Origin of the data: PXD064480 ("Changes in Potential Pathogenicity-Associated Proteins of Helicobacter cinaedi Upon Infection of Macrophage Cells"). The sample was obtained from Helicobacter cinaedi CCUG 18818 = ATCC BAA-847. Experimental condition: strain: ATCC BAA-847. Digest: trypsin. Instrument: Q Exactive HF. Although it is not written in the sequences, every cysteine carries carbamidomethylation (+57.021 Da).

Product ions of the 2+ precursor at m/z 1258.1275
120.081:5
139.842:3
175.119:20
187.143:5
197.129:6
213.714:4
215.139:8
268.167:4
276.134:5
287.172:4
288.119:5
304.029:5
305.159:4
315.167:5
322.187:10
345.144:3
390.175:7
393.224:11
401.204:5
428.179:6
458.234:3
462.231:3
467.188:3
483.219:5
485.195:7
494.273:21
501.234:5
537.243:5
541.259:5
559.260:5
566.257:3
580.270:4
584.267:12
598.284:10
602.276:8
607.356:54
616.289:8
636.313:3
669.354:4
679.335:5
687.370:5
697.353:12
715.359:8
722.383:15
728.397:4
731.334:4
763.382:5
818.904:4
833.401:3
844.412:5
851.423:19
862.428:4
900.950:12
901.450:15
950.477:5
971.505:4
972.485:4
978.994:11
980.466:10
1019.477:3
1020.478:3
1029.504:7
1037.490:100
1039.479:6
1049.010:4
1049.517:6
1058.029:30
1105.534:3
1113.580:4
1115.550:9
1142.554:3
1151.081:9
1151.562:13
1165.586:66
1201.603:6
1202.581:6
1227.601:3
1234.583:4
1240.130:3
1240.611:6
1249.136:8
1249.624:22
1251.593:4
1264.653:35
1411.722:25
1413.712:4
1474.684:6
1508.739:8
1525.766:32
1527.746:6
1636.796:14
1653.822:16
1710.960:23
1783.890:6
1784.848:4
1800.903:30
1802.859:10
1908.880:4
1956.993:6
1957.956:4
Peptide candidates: {"ITADGTGVFQNFVKGEEDITAFR": 0.99}
Formula: C112H171N29O37; Monoisotopic mass: 2514.2391 Da; Share of listed intensity explained: 76%; Bonds covered: 20 of 22; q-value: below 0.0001; Species: Helicobacter cinaedi; Neutral mass: 2514.240 Da
Matched peaks: 175.119: y1, 322.187: y2, 393.224: y3, 494.273: y4, 607.356: y5, 722.383: y6, 851.423: y7, 980.466: y8, 1037.490: y9, 1165.586: y10, 1264.653: y11, 1411.722: y12, 1525.766: y13, 763.382: y13^2, 1653.822: y14, 1800.903: y15, 900.950: y15^2, 950.477: y16^2, 1956.993: y17, 978.994: y17^2, 1058.029: y19^2, 1115.550: y20^2, 215.139: b2, 401.204: b4, 616.289: b7, 715.359: b8, 862.428: b9, 1251.593: b12, 1908.880: b18, 305.159: y2-17, 1019.477: y9-18, 1508.739: y13-17, 1636.796: y14-17, 818.904: y14-17^2, 1049.010: y19-18^2, 1049.517: y19-17^2, 1142.554: y21-17^2, 197.129: b2-18, 268.167: b3-18, 541.259: b6-18, 598.284: b7-18, 697.353: b8-18, 844.412: b9-18, 972.485: b10-18, 1234.583: b12-17, 187.143: a2, 687.370: a8, 1249.136: precursor-18^2, 1249.624: precursor-17^2, 276.134: FQ internal, 288.119: TAD internal, 315.167: KGE internal, 390.175: FQN internal, 537.243: FQNF internal, 120.081: Imm-F, 901.450: y15^2 isotope, 1020.478: y9-18 isotope